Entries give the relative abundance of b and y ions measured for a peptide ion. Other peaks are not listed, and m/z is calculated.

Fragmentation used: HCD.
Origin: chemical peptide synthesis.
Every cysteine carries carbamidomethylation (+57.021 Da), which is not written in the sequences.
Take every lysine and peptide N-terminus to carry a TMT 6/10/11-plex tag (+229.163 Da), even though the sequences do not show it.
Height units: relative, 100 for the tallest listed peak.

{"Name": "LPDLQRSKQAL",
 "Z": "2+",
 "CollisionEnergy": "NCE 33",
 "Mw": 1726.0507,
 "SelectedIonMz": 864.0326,
 "ions": [[343.254, 100, "b1"], [530.327, 2, "y7²⁺"], [555.334, 47, "b3"], [586.869, 73, "y8²⁺"], [688.456, 4, "y4"], [692.909, 55, "y10²⁺"], [698.937, 12, "b8²⁺"], [762.967, 22, "b9²⁺"], [775.488, 10, "y5"], [798.485, 27, "b10²⁺"], [931.589, 4, "y6"], [952.578, 4, "b6"], [1059.647, 4, "y7"], [1172.731, 35, "y8"], [1384.811, 75, "y10"]]}

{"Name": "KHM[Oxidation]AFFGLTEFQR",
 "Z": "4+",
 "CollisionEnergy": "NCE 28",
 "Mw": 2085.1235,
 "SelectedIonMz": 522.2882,
 "ions": [[175.119, 8, "y1"], [225.627, 2, "y3²⁺"], [291.179, 11, "b3³⁺"], [294.218, 1, "b1²⁺"], [303.178, 7, "y2"], [314.858, 25, "b4³⁺"], [340.672, 11, "y5²⁺"], [362.747, 7, "b2²⁺"], [363.881, 14, "b5³⁺"], [397.214, 1, "y6²⁺"], [412.904, 5, "b6³⁺"], [431.911, 29, "b7³⁺"], [436.265, 5, "b3²⁺"], [450.246, 49, "y3"], [469.605, 1, "b8³⁺"], [471.783, 28, "b4²⁺"], [503.288, 11, "b9³⁺"], [545.318, 39, "b5²⁺"], [579.289, 41, "y4"], [618.852, 15, "b6²⁺"], [647.363, 100, "b7²⁺"], [680.336, 53, "y5"], [703.905, 33, "b8²⁺"], [754.428, 3, "b9²⁺"], [793.420, 4, "y6"], [818.950, 2, "b10²⁺"], [850.442, 12, "y7"], [997.510, 4, "y8"]]}

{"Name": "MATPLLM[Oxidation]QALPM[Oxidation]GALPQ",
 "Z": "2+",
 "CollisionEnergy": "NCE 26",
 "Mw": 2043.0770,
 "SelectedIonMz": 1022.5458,
 "ions": [[147.076, 7, "y1"], [244.129, 100, "y2"], [357.213, 14, "y3"], [432.248, 2, "b2"], [533.295, 8, "b3"], [729.360, 38, "y7"], [743.432, 4, "b5"], [842.444, 4, "y8"], [856.516, 8, "b6"], [1003.552, 5, "b7"], [1131.610, 5, "b8"], [1202.647, 14, "b9"], [1315.732, 99, "b10"], [1687.878, 5, "b14"], [1800.962, 13, "b15"]]}

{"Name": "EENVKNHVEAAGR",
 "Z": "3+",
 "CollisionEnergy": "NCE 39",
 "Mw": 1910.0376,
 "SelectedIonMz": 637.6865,
 "ions": [[175.119, 75, "y1"], [232.140, 10, "y2"], [303.178, 10, "y3"], [359.213, 30, "b1"], [374.215, 70, "y4"], [488.255, 25, "b2"], [503.257, 40, "y5"], [529.816, 45, "b5²⁺"], [586.837, 65, "b6²⁺"], [602.326, 55, "y6"], [605.846, 25, "y9²⁺"], [655.367, 100, "b7²⁺"], [701.367, 15, "b4"], [704.901, 25, "b8²⁺"], [712.402, 25, "y11²⁺"], [739.385, 30, "y7"], [769.422, 40, "b9²⁺"], [776.923, 30, "y12²⁺"], [804.941, 15, "b10²⁺"], [840.459, 10, "b11²⁺"], [853.427, 25, "y8"], [868.970, 70, "b12²⁺"]]}

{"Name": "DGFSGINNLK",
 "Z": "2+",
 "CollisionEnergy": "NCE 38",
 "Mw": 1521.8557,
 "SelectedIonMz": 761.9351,
 "ions": [[345.197, 71, "b1"], [376.276, 100, "y1"], [402.219, 38, "b2"], [489.360, 37, "y2"], [549.287, 40, "b3"], [561.329, 2, "y8²⁺"], [603.403, 28, "y3"], [636.319, 30, "b4"], [693.341, 59, "b5"], [717.446, 45, "y4"], [806.425, 34, "b6"], [830.530, 9, "y5"], [887.551, 20, "y6"], [920.468, 27, "b7"], [974.583, 23, "y7"], [1034.510, 38, "b8"], [1121.652, 5, "y8"], [1147.594, 18, "b9"], [1178.673, 23, "y9"]]}

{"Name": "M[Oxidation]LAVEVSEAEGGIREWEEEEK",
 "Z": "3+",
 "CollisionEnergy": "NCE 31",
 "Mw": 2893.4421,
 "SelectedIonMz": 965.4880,
 "ions": [[376.276, 71, "y1"], [377.206, 36, "b1"], [490.290, 21, "b2"], [505.318, 28, "y2"], [561.327, 18, "b3"], [634.361, 33, "y3"], [660.395, 13, "b4"], [763.404, 24, "y4"], [789.438, 20, "b5"], [795.902, 100, "y11²⁺"], [844.448, 11, "b14²⁺"], [888.506, 13, "b6"], [892.446, 24, "y5"], [895.942, 52, "y13²⁺"], [975.538, 10, "b7"], [1003.979, 22, "y15²⁺"], [1053.513, 45, "y16²⁺"], [1066.530, 21, "b17²⁺"], [1078.525, 23, "y6"], [1104.581, 10, "b8"], [1118.034, 32, "y17²⁺"], [1131.052, 11, "b18²⁺"], [1167.569, 29, "y18²⁺"], [1203.087, 43, "y19²⁺"], [1207.568, 14, "y7"], [1259.629, 47, "y20²⁺"], [1304.661, 20, "b10"]]}

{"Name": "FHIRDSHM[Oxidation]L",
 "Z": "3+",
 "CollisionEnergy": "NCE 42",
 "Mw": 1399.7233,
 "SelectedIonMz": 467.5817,
 "ions": [[132.102, 12, "y1"], [257.652, 20, "b2²⁺"], [279.137, 7, "y2"], [377.239, 52, "b1"], [392.245, 25, "b4²⁺"], [449.758, 100, "b5²⁺"], [493.274, 65, "b6²⁺"], [514.298, 74, "b2"], [561.804, 31, "b7²⁺"], [627.382, 15, "b3"], [783.483, 1, "b4"], [898.510, 2, "b5"], [985.542, 6, "b6"]]}